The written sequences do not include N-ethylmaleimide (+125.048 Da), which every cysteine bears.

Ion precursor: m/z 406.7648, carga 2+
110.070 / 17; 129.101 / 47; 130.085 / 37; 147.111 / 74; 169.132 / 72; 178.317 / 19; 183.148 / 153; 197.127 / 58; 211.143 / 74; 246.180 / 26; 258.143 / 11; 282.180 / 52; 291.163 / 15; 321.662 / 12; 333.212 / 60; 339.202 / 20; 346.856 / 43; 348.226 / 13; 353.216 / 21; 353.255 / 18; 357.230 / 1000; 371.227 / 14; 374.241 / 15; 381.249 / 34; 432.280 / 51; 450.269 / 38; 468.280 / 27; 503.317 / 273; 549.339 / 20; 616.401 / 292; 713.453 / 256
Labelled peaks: 129.10 y1-H2O+, 130.09 y1-NH3+, 147.11 y1+, 169.13 a2+, 183.15 int. PL-CO, 197.13 b2+, 211.14 int. PL, 246.18 y2+, 258.14 int. AVS, 282.18 int. PLA, 333.21 y3+, 348.23 y7-H2O++, 353.26 a4+, 357.23 y7++, 371.23 int. LAVS, 381.25 b4+, 432.28 y4+, 468.28 int. PLAVS, 503.32 y5+, 549.34 b6-H2O+, 616.40 y6+, 713.45 y7+
First choice: VPLAVSVK, probability 99%
Share of listed intensity explained: 93% | Cleavages seen: 7 of 7 | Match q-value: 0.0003 | Residues the ladder does not order: none

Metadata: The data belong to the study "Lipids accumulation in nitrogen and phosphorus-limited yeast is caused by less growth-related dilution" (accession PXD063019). Species listed for the study: Yarrowia lipolytica and Rhodotorula toruloides. The sample: strain: IFO0880; material: cells; method: label-free data-dependent acquisition, Orbitrap Fusion Lumos. For digestion, trypsin was used. These are HCD spectra.